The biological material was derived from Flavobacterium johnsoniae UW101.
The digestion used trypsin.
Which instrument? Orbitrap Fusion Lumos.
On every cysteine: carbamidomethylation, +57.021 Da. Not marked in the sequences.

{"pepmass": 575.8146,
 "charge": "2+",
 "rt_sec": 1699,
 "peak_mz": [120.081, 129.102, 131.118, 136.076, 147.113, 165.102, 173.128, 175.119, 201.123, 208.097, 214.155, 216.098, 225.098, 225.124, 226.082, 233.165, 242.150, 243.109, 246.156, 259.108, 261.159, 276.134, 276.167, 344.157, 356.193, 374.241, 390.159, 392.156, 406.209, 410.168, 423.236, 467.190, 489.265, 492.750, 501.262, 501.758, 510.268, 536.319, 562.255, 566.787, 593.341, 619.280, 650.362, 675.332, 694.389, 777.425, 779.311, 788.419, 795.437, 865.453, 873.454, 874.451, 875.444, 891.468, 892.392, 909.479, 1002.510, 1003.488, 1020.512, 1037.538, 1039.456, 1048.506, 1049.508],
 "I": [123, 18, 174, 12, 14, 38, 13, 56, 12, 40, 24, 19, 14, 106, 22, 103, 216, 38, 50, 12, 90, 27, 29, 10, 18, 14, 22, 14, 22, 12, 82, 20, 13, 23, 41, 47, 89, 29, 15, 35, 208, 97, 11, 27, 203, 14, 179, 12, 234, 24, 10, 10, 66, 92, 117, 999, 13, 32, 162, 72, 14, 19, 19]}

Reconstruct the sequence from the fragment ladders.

The neutral mass calculated from the precursor m/z 575.8146 and charge 2+ is 1149.615 Da.

The y-ion series, read from the C-terminus, with a start of 19.018 (water plus a proton):
y1 175.119: +156.101 = R
y2 276.167: +101.048 = T
y3 423.236: +147.069 = F
y4 536.319: +113.083 = L/I
y5 593.341: +57.022 = G
y6 694.389: +101.048 = T
y7 795.437: +101.048 = T
y8 909.479: +114.042 = N
y9 1037.538: +128.059 = Q
Spacing between the final y ion and MH+: 113.08 = L/I

Starting from a proton (1.007), the b series reads from the N-terminus:
b2 242.150: +241.143 = possibly L/I + Q (order not shown)
b3 356.193: +114.043 = N

The spectrum is assigned to IQNTTGLFTR, calculated mass 1149.614 Da. The steps do not tell L from I, so the letters chosen there are not shown by the ladders.

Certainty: 99%
Ion assignments: 175.12 y1+ +R, 276.17 y2+ +T, 423.24 y3+ +F, 536.32 y4+ +L, 593.34 y5+ +G, 694.39 y6+ +T, 795.44 y7+ +T, 909.48 y8+ +N, 1037.54 y9+ +Q, 242.15 b2+ +IQ, 356.19 b3+ +N, 406.21 y3-NH3+, 777.43 y7-H2O+, 891.47 y8-H2O+, 1020.51 y9-NH3+, 510.27 y9-H2O++, 225.12 b2-NH3+, 214.16 a2+, 216.10 int NT, 233.17 int LF-CO, 243.11 int QN, 261.16 int LF, 344.16 int QNT, 120.08 immonium F